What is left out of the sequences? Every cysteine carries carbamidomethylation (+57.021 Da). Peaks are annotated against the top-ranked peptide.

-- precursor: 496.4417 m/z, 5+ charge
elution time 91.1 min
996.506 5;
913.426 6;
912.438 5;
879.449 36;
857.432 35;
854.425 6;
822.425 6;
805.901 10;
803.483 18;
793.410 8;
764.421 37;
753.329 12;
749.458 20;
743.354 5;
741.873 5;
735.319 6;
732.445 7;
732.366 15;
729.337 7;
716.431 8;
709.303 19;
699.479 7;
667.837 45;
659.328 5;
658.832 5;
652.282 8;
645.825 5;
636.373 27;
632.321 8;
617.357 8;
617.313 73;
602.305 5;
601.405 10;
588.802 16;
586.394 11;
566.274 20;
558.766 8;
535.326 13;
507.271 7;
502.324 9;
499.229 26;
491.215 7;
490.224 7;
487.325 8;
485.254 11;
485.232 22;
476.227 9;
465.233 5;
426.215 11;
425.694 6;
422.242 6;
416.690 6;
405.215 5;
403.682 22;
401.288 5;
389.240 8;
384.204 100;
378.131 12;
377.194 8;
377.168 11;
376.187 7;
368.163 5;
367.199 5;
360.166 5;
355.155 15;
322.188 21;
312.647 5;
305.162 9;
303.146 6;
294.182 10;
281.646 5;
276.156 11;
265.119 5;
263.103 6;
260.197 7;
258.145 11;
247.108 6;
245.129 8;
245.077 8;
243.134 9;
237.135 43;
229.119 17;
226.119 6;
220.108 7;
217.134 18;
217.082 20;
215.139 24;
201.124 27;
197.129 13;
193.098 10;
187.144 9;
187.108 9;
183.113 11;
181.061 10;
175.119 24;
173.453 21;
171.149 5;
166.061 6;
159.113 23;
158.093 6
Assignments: y1 at 175.119; y2 at 322.188; y3 at 485.254; y4 at 632.321; y6 at 857.432; y7 2+ at 507.271; y8 2+ at 588.802; y9 2+ at 617.313; y10 2+ at 667.837; b2 at 245.077; b6 at 652.282; b7 at 753.329; b7 2+ at 377.168; b8 2+ at 425.694; b9 2+ at 499.229; y1-NH3 at 158.093; y2-NH3 at 305.162; y5-NH3 at 743.354; y7-NH3 at 996.506; y10-H2O 2+ at 658.832; y10-NH3 2+ at 659.328; y11-H2O 2+ at 732.366; y12-H2O 2+ at 805.901; y13-H2O 2+ at 854.425; b7-H2O at 735.319; b7-H2O 2+ at 368.163; b8-H2O 2+ at 416.690; b9-H2O 2+ at 490.224; a2 at 217.082; int GYR at 377.194
Matches:
1. DEGGRHTPFFTGYRPQFYFR, 0.99
Molecular formula: C116H156N32O30; Precursor error: +2.3 ppm; Protein: Elongation factor Tu (tuf, Q8R603); Protein's organism: Fusobacterium nucleatum; Neutral mass: 2477.172 Da; Order not fixed by the main ion series: D1-E2, G3-H6, P15-Q16

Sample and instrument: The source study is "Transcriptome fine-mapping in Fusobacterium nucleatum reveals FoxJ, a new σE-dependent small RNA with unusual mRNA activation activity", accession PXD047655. Species: Fusobacterium nucleatum subsp. nucleatum ATCC 23726. Experimental condition: strain: ATCC 23726; material: cells; genome: NZ_CP028109.1. The peptides result from digestion with trypsin. Spectra were acquired by HCD fragmentation; the instrument was Orbitrap Fusion.